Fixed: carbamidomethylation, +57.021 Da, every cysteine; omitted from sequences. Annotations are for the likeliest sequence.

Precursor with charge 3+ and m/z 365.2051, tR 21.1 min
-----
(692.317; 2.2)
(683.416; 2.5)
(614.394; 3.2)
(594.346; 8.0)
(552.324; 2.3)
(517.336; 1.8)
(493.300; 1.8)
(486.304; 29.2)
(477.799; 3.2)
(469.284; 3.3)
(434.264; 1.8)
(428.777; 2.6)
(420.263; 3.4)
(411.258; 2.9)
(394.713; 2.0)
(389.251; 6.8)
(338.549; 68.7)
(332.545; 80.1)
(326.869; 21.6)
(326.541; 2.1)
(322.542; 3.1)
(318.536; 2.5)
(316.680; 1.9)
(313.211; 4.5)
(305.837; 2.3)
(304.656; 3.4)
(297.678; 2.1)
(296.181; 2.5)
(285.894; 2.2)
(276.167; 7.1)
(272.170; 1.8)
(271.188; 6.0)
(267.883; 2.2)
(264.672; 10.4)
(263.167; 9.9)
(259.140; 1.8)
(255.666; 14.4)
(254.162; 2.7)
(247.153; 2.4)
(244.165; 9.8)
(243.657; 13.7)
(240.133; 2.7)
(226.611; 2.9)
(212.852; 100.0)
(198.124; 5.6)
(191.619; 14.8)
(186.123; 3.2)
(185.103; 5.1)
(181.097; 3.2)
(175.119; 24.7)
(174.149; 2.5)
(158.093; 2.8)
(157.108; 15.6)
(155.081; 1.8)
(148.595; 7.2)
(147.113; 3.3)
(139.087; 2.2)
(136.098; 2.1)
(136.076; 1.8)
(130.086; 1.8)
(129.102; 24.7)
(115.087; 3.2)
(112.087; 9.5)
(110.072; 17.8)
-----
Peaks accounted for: Imm-R-17 at 112.087, b2-17^2 at 148.595, b2^2 at 157.108, y1-17 at 158.093, y1 at 175.119, y3-18^2 at 186.123, b3-98^2 at 191.619, y4^2 at 243.657, b4-98^2 at 255.666, y2-17 at 259.140, y2 at 276.167, b2-17 at 296.181, b4^2 at 304.656, b2 at 313.211, parent-98^3 at 332.545, y3 at 389.251, b7-98^2 at 411.258, y7-98^2 at 420.263, y4 at 486.304, y5 at 614.394, y6-98 at 683.416
Rank 1: RRS(+79.97)KPLTR (0.99)
Formula: C42H81N18O14P | Error: +1.6 ppm | Share of listed intensity explained: 41% | Bonds covered: 6 of 7 | Residues whose order the peaks leave open: none

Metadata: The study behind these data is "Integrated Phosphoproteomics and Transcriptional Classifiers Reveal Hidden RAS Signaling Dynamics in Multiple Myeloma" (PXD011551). In terms of species, the sample is from Homo sapiens. Sample details: health: multiple myeloma; strain: AMO-1; extract: phosphopeptide enrichment (Fe3+-IMAC). The protease used was trypsin. Fragment spectra were generated by HCD and measured on Q Exactive Plus.